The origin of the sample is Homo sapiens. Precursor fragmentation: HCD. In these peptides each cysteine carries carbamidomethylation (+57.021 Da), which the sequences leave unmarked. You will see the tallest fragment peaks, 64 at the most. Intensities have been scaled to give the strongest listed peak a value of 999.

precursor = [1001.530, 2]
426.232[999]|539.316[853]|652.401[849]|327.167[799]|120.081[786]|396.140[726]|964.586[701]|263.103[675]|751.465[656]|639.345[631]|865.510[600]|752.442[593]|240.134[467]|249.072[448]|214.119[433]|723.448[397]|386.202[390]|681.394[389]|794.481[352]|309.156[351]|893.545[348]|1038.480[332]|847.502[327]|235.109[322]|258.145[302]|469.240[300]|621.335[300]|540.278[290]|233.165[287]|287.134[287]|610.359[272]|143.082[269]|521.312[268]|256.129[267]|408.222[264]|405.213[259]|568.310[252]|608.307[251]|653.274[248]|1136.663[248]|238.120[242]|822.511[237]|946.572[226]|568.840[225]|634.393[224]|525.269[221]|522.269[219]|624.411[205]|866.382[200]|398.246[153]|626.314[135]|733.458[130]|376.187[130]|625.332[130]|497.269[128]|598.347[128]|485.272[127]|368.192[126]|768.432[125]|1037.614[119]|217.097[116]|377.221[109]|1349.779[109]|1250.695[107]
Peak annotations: 249.07 is y2 +DD, 396.14 is y3 +F, 653.27 is y6 +GSL, 866.38 is y8 +NV, 1038.48 is y10 +TA, 143.08 is b2 +AA, 214.12 is b3 +A, 368.19 is b5 +PG, 469.24 is b6 +T, 540.28 is b7 +A, 639.35 is b8 +V, 752.44 is b9 +L, 865.51 is b10 +L, 964.59 is b11 +V, 1136.66 is b13 +TA, 1250.70 is b14 +N, 1349.78 is b15 +V, 522.27 is b7-H2O, 621.34 is b8-H2O, 847.50 is b10-H2O, 946.57 is b11-H2O, 238.12 is internal-PGT-H2O, 240.13 is internal-AAP, 256.13 is internal-PGT, 258.15 is internal-GSL, 287.13 is internal-TAN, 327.17 is internal-APGT, 376.19 is internal-LFD, 386.20 is internal-VTAN, 405.21 is internal-GSLF, 426.23 is internal-PGTAV, 539.32 is internal-PGTAVL, 120.08 is immonium F
Best match: AAAPGTAVLLVTANVGSLFDD
P(correct): 0.99
Modifications: none
Formula: C89H144N22O30
Cleavages seen: 14 of 20
Organism: Homo sapiens
Precursor neutral mass: 2001.045 Da
Residues whose order the peaks leave open: P4-G5, T12-A13, G16-L18